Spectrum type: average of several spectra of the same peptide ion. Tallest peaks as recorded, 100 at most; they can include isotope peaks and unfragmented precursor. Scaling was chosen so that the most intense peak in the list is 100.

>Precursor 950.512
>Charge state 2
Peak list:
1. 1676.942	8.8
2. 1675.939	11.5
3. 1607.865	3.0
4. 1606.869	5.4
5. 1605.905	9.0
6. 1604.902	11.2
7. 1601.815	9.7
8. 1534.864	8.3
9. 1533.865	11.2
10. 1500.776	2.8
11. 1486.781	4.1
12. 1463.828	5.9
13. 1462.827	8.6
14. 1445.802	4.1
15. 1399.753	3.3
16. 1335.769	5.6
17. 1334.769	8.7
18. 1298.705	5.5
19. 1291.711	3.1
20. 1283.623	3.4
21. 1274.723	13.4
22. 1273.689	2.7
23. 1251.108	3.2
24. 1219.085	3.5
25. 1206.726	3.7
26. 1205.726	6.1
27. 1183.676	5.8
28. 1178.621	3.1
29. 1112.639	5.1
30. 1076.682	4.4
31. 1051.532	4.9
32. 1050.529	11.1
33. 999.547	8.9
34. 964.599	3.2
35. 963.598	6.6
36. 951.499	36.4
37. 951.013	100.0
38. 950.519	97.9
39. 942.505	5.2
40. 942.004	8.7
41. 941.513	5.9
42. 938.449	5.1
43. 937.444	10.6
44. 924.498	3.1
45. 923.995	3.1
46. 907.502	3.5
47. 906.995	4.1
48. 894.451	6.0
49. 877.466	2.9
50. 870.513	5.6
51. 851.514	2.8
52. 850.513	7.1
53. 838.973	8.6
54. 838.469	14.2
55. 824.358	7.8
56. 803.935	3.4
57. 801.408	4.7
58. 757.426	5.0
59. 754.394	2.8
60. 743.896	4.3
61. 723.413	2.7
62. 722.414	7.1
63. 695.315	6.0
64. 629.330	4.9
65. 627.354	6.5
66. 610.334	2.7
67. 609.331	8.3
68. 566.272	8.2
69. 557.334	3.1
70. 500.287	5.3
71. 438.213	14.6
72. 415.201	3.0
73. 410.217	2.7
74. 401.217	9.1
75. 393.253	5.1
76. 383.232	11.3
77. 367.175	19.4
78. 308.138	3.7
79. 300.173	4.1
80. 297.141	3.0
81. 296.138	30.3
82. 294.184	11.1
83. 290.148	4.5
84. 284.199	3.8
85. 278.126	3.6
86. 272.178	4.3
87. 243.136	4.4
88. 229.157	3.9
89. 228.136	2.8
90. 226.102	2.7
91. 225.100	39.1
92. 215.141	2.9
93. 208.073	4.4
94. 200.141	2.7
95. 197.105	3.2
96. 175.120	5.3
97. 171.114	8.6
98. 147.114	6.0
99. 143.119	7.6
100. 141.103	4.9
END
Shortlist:
#1 SHAAAQEEILKLSEVFK	confident
Intensity explained: 76%
Backbone bonds with an ion: 15 of 16
Peak identities: parent^2 isotope 951.01, parent^2 950.52, b2 225.10, parent^2 2nd isotope 951.50, b3 296.14, b4 367.18, b5 438.21, y15^2 838.47, y15 1675.94, y13 1533.87, y14 1604.90, b10 1050.53, y2 294.18, b9 937.44, y14 isotope 1605.91, y15 isotope 1676.94, y11 1334.77, parent-NH3^2 942.00, y12 1462.83, y15^2 isotope 838.97, y13 isotope 1534.86, y5 609.33, b6 566.27, b8 824.36, y6 722.41, y7 850.51, y8 963.60, y10 1205.73, b7 695.32, y1 147.11, parent-H2O^2 941.51, y12 isotope 1463.83, y11 isotope 1335.77, b15 1606.87, parent-NH3^2 isotope 942.51, b9 isotope 938.45, y3 393.25, b10 isotope 1051.53, int(EI) 243.14, y9 1076.68, y12-NH3 1445.80, y16^2 907.00, y10 isotope 1206.73, b3-H2O 278.13, y16^2 isotope 907.50, b15^2 803.94, a2 197.11, y8 isotope 964.60, b12 1291.71, b11 1178.62, b3 isotope 297.14, b15 isotope 1607.87, b16^2 877.47, int(EI-CO) 215.14, y7 isotope 851.51, b14^2 754.39, y6 isotope 723.41, a5 410.22, b2 isotope 226.10, b12-H2O 1273.69, y5 isotope 610.33

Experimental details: In terms of species, the sample is from Escherichia coli. Fragmentation was carried out by HCD.